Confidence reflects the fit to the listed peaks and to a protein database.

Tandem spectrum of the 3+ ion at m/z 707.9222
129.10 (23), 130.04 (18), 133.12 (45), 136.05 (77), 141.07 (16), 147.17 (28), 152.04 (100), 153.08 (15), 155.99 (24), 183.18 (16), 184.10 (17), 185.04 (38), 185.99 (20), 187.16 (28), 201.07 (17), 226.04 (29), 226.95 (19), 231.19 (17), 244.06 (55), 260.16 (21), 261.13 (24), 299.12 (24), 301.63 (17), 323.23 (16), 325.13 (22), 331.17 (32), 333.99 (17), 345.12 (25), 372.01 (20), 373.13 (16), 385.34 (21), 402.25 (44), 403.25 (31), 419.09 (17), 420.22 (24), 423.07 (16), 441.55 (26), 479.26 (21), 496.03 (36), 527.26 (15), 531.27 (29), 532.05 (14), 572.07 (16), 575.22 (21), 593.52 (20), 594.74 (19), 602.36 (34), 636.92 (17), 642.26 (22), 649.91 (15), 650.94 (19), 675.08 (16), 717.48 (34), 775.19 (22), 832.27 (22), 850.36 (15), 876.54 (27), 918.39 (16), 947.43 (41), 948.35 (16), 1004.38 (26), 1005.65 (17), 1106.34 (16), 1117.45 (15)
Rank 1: DQQPS[+79.9663]GS[+79.9663]EGEDDDAEAALK
Reliability: 99%
Modifications: phosphorylation on S5 and phosphorylation on S7; Cleavages seen: 9 of 18; Protein: THUMP domain-containing protein 1 (Thumpd1, Q99J36); Protein's organism: Mus musculus; Neutral mass: 2120.745 Da
Assignments:
b2: 244.06
y4: 402.25
y9: 947.43
y6: 602.36
y7: 717.48
y3: 331.17
b2-H2O: 226.04
y5: 531.27
y1: 147.17
y1-H2O: 129.10
a7 or y8: 832.27
y2: 260.16
y6²⁺: 301.63
b11-H2O²⁺: 636.92
y9 iso1: 948.35

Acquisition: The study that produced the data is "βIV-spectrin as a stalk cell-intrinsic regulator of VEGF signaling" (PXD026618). The sample was taken from Mus musculus. Conditions of this sample: material: endothelial cells; extract: phosphopeptide enrichment, TiO2. Instrument = Orbitrap Fusion Lumos. Fragments were measured at unit resolution, so match them within 0.5 m/z.